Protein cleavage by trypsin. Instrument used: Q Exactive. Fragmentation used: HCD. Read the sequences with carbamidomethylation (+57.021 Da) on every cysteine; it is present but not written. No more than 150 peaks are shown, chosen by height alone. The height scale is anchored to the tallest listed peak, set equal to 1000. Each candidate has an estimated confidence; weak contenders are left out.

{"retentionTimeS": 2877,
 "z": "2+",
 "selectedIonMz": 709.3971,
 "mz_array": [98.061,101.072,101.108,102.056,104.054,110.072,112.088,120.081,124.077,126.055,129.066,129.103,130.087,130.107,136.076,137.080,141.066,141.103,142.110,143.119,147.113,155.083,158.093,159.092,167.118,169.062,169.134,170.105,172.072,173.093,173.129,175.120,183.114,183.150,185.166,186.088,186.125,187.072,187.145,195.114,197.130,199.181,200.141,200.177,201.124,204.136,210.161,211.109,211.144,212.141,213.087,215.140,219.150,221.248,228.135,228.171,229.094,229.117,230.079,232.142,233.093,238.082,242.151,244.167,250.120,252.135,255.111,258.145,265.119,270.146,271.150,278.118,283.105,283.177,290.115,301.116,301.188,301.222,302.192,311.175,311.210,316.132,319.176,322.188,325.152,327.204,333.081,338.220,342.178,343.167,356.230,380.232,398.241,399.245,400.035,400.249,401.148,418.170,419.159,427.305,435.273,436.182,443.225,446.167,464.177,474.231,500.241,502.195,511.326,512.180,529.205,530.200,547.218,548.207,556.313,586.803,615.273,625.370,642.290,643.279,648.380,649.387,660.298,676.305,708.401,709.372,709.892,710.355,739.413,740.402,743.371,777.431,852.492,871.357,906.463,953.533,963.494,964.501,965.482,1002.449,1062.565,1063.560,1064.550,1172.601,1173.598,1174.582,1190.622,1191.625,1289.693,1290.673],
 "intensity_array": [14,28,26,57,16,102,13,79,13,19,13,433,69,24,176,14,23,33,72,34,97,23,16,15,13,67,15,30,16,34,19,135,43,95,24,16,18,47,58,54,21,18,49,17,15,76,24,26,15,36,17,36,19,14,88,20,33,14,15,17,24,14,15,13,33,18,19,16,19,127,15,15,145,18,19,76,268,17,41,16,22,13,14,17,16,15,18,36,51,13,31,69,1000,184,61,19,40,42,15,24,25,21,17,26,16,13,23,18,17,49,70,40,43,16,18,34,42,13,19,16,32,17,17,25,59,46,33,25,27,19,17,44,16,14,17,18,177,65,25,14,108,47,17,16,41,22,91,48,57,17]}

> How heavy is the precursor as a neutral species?
Take the m/z, subtract 1.00728, multiply what remains by 2, and you get 1416.780 Da.

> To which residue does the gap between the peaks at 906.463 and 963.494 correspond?
Taking the difference yields 57.031, in agreement with glycine (G), residue mass 57.021.

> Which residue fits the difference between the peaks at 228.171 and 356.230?
The separation is 128.059, consistent with glutamine (Q) at residue mass 128.059.

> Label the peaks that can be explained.
175.120 is y1 +R, 322.188 is y2 +F, 435.273 is y3 +L, 648.380 is y5 +NV, 777.431 is y6 +E, 906.463 is y7 +E, 963.494 is y8 +G, 1062.565 is y9 +V, 1190.622 is y10 +Q, 1289.693 is y11 +V, 228.171 is b2 +KV, 356.230 is b3 +Q, 158.093 is y1-NH3, 1172.601 is y10-H2O, 1173.598 is y10-NH3, 586.803 is y10-H2O++, 210.161 is b2-H2O, 211.144 is b2-NH3, 338.220 is b3-H2O, 101.108 is a1, 200.177 is a2, 101.072 is Q immonium, 102.056 is E immonium, 112.088 is R-NH3 immonium, 120.081 is F immonium, 649.387 is y5 isotope, 964.501 is y8 isotope, 1063.560 is y9 isotope, 1191.625 is y10 isotope

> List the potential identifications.
KVQVGEENVLFR [99%]
Probably co-isolated: EGNYTINNIPPGK, charge 2, m/z 708.86; its peaks: 147.113 is y1, 187.072 is b2, 204.136 is y2, 301.116 is b3, 301.188 is y3, 398.241 is y4, 464.177 is b4, 511.326 is y5, 625.370 is y6, 739.413 is y7, 852.492 is y8